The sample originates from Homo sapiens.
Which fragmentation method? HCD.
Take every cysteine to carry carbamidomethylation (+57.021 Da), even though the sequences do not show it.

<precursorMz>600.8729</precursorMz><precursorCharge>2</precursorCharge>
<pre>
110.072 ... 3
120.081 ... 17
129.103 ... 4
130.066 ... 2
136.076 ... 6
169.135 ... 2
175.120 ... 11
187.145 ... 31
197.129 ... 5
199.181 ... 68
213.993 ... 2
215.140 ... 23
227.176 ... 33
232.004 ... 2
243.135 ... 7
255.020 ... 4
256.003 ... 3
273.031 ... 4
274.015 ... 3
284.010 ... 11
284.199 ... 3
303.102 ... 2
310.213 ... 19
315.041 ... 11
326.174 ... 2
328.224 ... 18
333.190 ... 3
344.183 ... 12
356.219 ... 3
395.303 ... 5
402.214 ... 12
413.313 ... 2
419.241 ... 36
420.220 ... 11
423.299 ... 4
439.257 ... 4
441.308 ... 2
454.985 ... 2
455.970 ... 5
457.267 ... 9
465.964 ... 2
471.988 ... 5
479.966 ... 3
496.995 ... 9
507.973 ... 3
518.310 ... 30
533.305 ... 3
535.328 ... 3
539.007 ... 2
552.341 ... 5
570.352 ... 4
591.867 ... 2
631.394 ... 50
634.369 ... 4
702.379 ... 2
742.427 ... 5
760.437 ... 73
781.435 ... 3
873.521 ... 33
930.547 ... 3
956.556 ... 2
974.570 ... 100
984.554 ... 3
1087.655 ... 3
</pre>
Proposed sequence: LITLEIVPFR (99%)
Mods: none; Formula: C58H97N13O14; Theoretical neutral mass: 1199.7278 Da; Intensity explained: 83%; From protein: Bifunctional 3'-phosphoadenosine 5'-phosphosulfate synthase 1 (PAPSS1, O43252); Residues: 552-561
Peak assignments: 974.570: y8, 760.437: y6, 199.181: a2, 631.394: y5, 419.241: y3, 873.521: y7, 227.176: b2, 187.145: int. IT-CO, 518.310: y4, 215.140: int. IT, 310.213: b3-H2O, 328.224: b3, 120.081: immonium F, 402.214: y3-NH3, 344.183: int. TLE, 175.120: y1, 457.267: int. ITLE, 243.135: int. LE, 742.427: y6-H2O, 552.341: b5-H2O, 197.129: int. VP, 439.257: int. EIVP, 570.352: b5, 423.299: b4-H2O, 535.328: y9-H2O++, 356.219: int. LEI, 1087.655: y9, 326.174: int. TLE-H2O, 441.308: b4, 956.556: y8-H2O, 591.867: parent-H2O++, 169.135: int. VP-CO, 413.313: a4